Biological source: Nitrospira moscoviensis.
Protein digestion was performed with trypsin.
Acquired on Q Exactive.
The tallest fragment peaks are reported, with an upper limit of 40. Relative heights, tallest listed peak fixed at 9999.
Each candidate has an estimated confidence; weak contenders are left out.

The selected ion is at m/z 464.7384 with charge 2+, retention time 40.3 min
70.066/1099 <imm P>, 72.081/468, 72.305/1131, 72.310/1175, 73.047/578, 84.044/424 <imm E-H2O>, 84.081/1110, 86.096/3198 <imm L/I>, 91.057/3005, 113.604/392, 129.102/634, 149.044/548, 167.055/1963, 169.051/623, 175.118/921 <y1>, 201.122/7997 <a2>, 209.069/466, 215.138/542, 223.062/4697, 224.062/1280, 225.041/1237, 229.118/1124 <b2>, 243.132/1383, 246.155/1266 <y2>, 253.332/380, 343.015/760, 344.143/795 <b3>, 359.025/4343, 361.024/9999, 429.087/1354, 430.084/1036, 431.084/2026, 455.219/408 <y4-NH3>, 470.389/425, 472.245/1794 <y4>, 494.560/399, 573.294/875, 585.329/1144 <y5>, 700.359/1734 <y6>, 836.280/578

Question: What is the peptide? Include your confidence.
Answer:
1) DIDLPEAR 99%

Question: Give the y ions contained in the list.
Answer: y1, y2, y4, y5 and y6.

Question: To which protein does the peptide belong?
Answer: Diaminopimelate decarboxylase (NITMOv2_3385, A0A0K2GGN1), residues 372 to 379.